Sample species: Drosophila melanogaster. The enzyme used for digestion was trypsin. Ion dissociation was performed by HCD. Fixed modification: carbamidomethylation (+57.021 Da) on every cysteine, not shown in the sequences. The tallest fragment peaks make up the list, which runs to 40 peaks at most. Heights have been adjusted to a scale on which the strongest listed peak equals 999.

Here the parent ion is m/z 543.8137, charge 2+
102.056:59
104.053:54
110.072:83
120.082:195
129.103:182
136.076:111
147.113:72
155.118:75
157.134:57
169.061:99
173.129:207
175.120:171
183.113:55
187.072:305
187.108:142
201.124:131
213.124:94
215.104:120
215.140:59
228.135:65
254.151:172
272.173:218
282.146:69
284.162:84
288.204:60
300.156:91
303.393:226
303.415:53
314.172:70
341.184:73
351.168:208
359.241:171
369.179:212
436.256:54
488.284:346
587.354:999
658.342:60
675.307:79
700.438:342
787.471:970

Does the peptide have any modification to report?
Negative.

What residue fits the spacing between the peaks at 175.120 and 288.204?
The gap is 113.084, which matches leucine or isoleucine (L/I), residue mass 113.084.

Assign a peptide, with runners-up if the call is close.
EGISIVEALR - 0.99

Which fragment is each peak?
y1 175.120 | y2 288.204 | y3 359.241 | y4 488.284 | y5 587.354 | y6 700.438 | y7 787.471 | b2 187.072 | b3 300.156 | b2-18 169.061 | b3-18 282.146 | b4-18 369.179 | a1 102.056 | internal IS-28 173.129 | internal IS-18 183.113 | internal IS 201.124 | internal EAL 314.172

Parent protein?
Arginase (Arg, O76895), residues 285 to 294.

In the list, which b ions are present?
b2 and b3.

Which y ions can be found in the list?
y1, y2, y3, y4, y5, y6 and y7.

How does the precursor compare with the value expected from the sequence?
The theoretical m/z is 543.8113, which gives an error of +4.4 ppm.